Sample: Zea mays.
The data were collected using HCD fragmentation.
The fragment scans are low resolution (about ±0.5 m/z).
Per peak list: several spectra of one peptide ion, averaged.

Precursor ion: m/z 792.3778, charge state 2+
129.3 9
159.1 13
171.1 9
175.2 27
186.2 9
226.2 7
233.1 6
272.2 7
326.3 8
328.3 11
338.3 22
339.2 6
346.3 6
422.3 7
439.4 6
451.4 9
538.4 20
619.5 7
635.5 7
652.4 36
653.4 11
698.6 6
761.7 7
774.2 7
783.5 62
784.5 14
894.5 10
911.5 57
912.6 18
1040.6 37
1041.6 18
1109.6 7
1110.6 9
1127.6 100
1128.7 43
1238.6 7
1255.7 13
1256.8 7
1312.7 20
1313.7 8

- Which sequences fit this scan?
  LGTGQSEQMNSLYR
Conf.: very strong, 99%

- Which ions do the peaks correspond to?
  175.2 is y1 +R, 338.3 is y2 +Y, 451.4 is y3 +L, 538.4 is y4 +S, 652.4 is y5 +N, 911.5 is y7 +QM, 1040.6 is y8 +E, 1127.6 is y9 +S, 1255.7 is y10 +Q, 1312.7 is y11 +G, 171.1 is b2 +LG, 272.2 is b3 +T, 635.5 is y5-17, 894.5 is y7-17, 1109.6 is y9-18, 1110.6 is y9-17, 1238.6 is y10-17, 619.5 is y10-18^2, 698.6 is y12-18^2, 439.4 is b5-18, 653.4 is y5+i, 912.6 is y7+i, 1041.6 is y8+i, 1128.7 is y9+i, 1256.8 is y10+i, 1313.7 is y11+i